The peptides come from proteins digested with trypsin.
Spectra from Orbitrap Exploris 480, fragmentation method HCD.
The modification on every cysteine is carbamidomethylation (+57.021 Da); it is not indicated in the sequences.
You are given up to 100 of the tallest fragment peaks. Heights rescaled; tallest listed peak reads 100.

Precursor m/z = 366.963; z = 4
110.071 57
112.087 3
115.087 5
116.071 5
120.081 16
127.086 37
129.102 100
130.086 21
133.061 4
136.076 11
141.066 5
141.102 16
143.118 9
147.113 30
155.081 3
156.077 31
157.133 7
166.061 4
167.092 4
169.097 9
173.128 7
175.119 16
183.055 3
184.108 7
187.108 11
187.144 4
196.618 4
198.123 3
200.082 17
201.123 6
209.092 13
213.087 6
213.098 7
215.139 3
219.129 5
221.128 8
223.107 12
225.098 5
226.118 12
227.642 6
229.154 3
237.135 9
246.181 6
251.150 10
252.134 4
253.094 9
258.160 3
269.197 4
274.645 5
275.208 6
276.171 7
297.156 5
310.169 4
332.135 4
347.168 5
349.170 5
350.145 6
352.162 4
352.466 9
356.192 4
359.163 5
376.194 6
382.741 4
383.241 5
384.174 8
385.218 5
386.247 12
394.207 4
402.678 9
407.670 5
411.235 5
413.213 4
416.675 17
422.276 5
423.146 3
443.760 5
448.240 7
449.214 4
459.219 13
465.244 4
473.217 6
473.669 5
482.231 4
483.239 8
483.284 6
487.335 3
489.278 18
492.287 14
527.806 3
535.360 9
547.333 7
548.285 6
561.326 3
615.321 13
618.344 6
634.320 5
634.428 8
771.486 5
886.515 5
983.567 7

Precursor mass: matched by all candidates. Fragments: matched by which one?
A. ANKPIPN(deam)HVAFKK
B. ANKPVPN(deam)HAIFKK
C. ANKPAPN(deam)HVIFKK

Option C.

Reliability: 0.99
Assignments: 110.071: immonium H | 120.081: immonium F | 129.102: y(1)-18 | 130.086: y(1)-17 | 147.113: y(1) | 275.208: y(2) | 297.156: b(3)-17 | 350.145: internal PN(deam)H | 352.162: internal N(deam)HV | 383.241: a(4) | 386.247: y(6)^2 | 394.207: b(4)-17 | 411.235: b(4) | 422.276: y(3) | 443.760: y(7)^2 | 449.214: internal PN(deam)HV | 465.244: b(5)-17 | 492.287: y(8)^2 | 527.806: y(9)^2 | 535.360: y(4) | 634.428: y(5) | 771.486: y(6) | 886.515: y(7) | 983.567: y(8)